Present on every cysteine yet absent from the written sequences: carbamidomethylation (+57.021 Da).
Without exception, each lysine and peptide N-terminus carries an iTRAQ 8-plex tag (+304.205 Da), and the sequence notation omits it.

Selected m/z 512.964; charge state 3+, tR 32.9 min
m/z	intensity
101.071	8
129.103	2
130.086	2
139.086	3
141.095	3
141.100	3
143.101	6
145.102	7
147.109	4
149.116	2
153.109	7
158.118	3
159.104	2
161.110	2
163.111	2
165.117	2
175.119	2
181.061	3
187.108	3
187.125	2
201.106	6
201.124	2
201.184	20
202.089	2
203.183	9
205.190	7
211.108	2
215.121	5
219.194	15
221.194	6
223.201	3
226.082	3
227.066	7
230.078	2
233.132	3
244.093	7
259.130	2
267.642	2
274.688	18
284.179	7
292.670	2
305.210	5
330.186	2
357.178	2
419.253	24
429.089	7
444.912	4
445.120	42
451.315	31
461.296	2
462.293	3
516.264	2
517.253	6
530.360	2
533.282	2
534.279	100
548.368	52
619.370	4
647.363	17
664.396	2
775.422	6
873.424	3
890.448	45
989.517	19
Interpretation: NDLQDVPK, probability 0.99
Modifications: only the fixed ones | Calculated monoisotopic mass: 1535.8769 Da | Explained intensity: 61% | Bond coverage: 7 of 7 | Order not fixed by the main ion series: none
Matched peaks:
| m/z | ion |
|---|---|
| 101.071 | Imm-Q |
| 244.093 | int(QD) |
| 274.688 | y2^2+ |
| 305.210 | tag ion |
| 357.178 | int(DLQ) |
| 419.253 | b1 |
| 451.315 | y1 |
| 516.264 | b2-18 |
| 517.253 | b2-17 |
| 530.360 | y2-18 |
| 534.279 | b2 |
| 548.368 | y2 |
| 619.370 | a3 |
| 647.363 | b3 |
| 775.422 | b4 |
| 873.424 | b5-17 |
| 890.448 | b5 |
| 989.517 | b6 |

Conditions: The biological material was derived from Rattus rattus. Experimental condition: material: INS-1E insulinoma cells; strain: INS-1E. Protease for the digest: trypsin. Precursors were fragmented using HCD; instrument: LTQ Orbitrap Velos.